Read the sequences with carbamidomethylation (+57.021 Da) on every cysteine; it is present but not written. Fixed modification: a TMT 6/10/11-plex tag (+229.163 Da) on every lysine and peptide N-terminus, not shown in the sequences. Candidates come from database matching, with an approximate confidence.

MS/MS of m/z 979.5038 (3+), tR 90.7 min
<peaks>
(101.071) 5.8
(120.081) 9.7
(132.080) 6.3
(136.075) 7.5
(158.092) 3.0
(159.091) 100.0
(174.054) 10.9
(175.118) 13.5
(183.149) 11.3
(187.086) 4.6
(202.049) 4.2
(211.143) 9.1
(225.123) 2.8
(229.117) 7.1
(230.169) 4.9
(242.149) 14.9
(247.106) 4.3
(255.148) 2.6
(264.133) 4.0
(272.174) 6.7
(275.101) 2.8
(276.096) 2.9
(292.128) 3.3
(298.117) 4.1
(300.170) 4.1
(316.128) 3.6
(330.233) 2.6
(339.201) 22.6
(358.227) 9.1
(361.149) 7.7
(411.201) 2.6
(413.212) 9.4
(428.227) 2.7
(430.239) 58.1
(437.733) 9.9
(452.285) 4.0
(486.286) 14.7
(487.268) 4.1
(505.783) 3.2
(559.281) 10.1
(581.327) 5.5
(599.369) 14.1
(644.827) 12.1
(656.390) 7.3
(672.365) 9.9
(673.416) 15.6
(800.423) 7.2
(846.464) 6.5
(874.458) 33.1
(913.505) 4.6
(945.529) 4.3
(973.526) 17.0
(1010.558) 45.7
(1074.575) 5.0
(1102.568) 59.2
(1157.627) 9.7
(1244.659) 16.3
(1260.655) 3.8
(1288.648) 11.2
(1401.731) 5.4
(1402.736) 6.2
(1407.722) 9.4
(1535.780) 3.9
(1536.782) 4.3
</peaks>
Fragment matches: 175.118 = y1, 430.239 = y4, 559.281 = y5, 672.365 = y6, 800.423 = y7, 913.505 = y8, 1010.558 = y9, 505.783 = y9++, 1157.627 = y10, 1244.659 = y11, 1407.722 = y12, 1535.780 = y13, 358.227 = b1, 486.286 = b2, 599.369 = b3, 656.390 = b4, 874.458 = b5, 973.526 = b6, 1102.568 = b7, 1288.648 = b8, 1401.731 = b9, 158.092 = y1-NH3, 413.212 = y4-NH3, 330.233 = a1, 846.464 = a5, 945.529 = a6, 1074.575 = a7, 1260.655 = a8, 183.149 = internal-PL-CO, 211.143 = internal-PL, 229.117 = internal-VE, 242.149 = internal-QL, 264.133 = internal-QY-CO, 272.174 = internal-WL-CO, 276.096 = internal-GW[+31.9898], 292.128 = internal-QY, 298.117 = internal-EW-H2O, 300.170 = internal-WL, 316.128 = internal-EW, 339.201 = internal-PLQ, 428.227 = internal-WLQ, 452.285 = internal-PLQL, 581.327 = internal-PLQLE, 101.071 = Imm-Q, 120.081 = Imm-F, 136.075 = Imm-Y, 159.091 = Imm-W, 230.169 = tag ion, 1402.736 = b9 isotope, 1536.782 = y13 isotope
Possible identities:
#1 QQLGW[+31.9898]VEWLQYSFPLQLEPSAR - probable
PTMs: dioxidation on W5; Theoretical neutral mass: 2935.5071 Da; Matched intensity: 88%; Bonds covered: 19 of 21; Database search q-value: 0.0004; Observed mass: 2935.490 Da

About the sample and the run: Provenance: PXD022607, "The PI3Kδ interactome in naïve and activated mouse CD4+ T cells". The sample analysed here came from Mus musculus. Sample details: material: CD4+ T cell blasts; extract: streptavidin affinity purification; mixed: p110δ-AviTag vs control pull-down, unstimulated vs TCR-stimulated. Protein digestion was performed with trypsin. The peptide ions were fragmented by HCD; the mass spectrometer was Q Exactive Plus.